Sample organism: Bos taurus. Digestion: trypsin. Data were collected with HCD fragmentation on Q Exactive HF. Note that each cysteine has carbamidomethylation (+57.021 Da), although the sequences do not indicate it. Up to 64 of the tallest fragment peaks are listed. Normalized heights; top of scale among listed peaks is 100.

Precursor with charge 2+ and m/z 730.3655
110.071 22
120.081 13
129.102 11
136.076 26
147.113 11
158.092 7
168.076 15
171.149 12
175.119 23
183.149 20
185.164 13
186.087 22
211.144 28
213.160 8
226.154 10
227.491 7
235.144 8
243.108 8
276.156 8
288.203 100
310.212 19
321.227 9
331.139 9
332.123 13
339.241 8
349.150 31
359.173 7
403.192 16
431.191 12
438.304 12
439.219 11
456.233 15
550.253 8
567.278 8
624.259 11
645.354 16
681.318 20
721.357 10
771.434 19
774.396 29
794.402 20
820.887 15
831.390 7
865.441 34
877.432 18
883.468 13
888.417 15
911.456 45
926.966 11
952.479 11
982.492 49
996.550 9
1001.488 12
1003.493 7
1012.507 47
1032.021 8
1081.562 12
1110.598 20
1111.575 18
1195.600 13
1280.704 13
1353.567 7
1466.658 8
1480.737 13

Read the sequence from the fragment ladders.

Charge 2+ and m/z 730.3655 put the neutral mass of the precursor at 1458.716 Da.

y ions: C-terminus first, starting mass water plus a proton (19.018):
y1 147.113: +128.095 = K
y2 276.156: +129.043 = E
y3 439.219: +163.063 = Y
y4 567.278: +128.059 = Q
y5 681.318: +114.040 = N
y6 794.402: +113.084 = L/I
y7 865.441: +71.039 = A
y8 1012.507: +147.066 = F
y9 1111.575: +99.068 = V
From the last y ion to the whole peptide (MH+): 348.15 = a stretch of undetermined residues

b series (read from the N-terminus; start 1.007, a proton):
b2 186.087: +185.080 = possibly A + N, or G + Q (order not shown)
b3 349.150: +163.063 = Y

That gives <185.080>YVFALNQYEK; these steps do not settle the rest. Leu and Ile weigh the same, so both are written L.

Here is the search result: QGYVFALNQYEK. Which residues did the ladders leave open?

The gap of 185.080 is QG, calculated 185.080.
Peptide mass: 1458.714 Da (calculated).

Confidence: high
Peak assignments:
m/z 120.081: Imm-F
m/z 129.102: y1-H2O
m/z 136.076: Imm-Y
m/z 147.113: y1
m/z 158.092: a2
m/z 168.076: b2-H2O
m/z 186.087: b2
m/z 276.156: y2
m/z 331.139: b3-H2O
m/z 332.123: b3-NH3
m/z 349.150: b3
m/z 431.191: b4-NH3
m/z 439.219: y3
m/z 550.253: y4-NH3
m/z 567.278: y4
m/z 681.318: y5
m/z 721.357: precursor-H2O²⁺
m/z 794.402: y6
m/z 865.441: y7
m/z 1003.493: b9-H2O
m/z 1012.507: y8
m/z 1111.575: y9
Likely also present: KPLVLCGDLNVAHEEIDLR, charge 3, m/z 731.06; its peaks: y1 175.119, b2 226.154, y2 288.203, b3 339.241, b4 438.304, y5 645.354, y6 774.396, b8 883.468, y7 911.456, y8 982.492, b9 996.550, y9 1081.562, b10 1110.598, y10 1195.600, b12 1280.704, y13 1480.737